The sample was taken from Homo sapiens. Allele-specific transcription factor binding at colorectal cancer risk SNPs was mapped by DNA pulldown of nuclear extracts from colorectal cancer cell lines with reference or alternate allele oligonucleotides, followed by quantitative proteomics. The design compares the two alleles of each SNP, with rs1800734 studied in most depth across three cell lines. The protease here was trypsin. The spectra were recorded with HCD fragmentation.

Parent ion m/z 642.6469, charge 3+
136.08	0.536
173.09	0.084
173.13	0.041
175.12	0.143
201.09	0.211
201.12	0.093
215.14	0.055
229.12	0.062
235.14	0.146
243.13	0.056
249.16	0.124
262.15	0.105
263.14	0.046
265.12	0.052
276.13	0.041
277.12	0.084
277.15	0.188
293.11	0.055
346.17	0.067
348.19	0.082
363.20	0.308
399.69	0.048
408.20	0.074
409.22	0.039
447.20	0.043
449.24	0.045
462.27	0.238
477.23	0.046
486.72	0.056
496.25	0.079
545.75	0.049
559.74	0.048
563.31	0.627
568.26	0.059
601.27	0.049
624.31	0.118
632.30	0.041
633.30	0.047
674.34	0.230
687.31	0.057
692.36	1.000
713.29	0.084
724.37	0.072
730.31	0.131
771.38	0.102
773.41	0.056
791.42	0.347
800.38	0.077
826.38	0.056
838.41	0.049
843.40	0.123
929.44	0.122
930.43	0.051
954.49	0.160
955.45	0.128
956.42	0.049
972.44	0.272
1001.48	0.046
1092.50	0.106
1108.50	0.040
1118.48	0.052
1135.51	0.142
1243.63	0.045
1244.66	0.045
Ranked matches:
* [Carbamyl]-YEHKEIEYVETVTSR, 99%
Elemental formula: C84H128N22O30
Precursor error: +1.1 ppm
Bond coverage: 11 of 14
Source protein: BAR/IMD domain-containing adapter protein 2-like 1 (BAIAP2L1, Q9UHR4)
Location: 156-170
Neutral mass: 1924.919 Da
Stretches of unproven order: Y1-K4
Annotated peaks:
ion	m/z
imm. Y	136.08
TV-CO internal	173.13
y(1)	175.12
TV internal	201.12
EI-CO internal	215.14
VE internal	229.12
YV-CO internal	235.14
EI internal	243.13
y(2)	262.15
YV internal	263.14
EY-CO internal	265.12
EY internal	293.11
y(3)-NH3	346.17
y(3)	363.20
y(4)	462.27
b(7)^2	486.72
b(8)-NH3^2	559.74
y(5)	563.31
b(8)^2	568.26
b(4)	601.27
y(6)-H2O	674.34
y(6)	692.36
b(5)-NH3	713.29
b(5)	730.31
y(7)-H2O	773.41
y(7)	791.42
b(6)-NH3	826.38
b(6)	843.40
y(8)	954.49
b(7)	972.44
b(8)-NH3	1118.48
b(8)	1135.51